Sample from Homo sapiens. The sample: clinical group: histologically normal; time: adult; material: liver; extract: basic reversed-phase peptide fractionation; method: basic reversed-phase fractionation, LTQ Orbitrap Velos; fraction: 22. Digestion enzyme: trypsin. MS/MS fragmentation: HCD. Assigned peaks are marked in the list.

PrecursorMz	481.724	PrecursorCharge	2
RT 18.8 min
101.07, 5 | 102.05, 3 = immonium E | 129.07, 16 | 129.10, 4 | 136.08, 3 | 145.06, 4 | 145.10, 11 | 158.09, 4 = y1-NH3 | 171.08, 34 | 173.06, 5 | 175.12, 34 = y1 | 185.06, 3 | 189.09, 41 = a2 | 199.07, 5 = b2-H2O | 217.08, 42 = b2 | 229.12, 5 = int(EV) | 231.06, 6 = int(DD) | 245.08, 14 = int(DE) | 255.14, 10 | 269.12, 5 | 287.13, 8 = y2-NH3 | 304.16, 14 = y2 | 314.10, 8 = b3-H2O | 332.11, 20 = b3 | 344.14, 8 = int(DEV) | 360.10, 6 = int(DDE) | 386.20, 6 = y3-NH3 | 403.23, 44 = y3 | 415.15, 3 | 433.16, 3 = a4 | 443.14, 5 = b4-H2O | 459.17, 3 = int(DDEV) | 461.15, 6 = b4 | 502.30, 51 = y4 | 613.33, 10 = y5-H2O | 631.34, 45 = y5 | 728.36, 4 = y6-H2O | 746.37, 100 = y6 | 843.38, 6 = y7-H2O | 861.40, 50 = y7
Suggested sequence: TDDEVVQ[Deamidated]R, 99%
Molecular formula: C38H63N11O18
Calculated monoisotopic mass: 961.4353 Da
Cleavages seen: 7 of 7
From protein: Endoplasmin (HSP90B1, P14625)
Protein positions: 44-51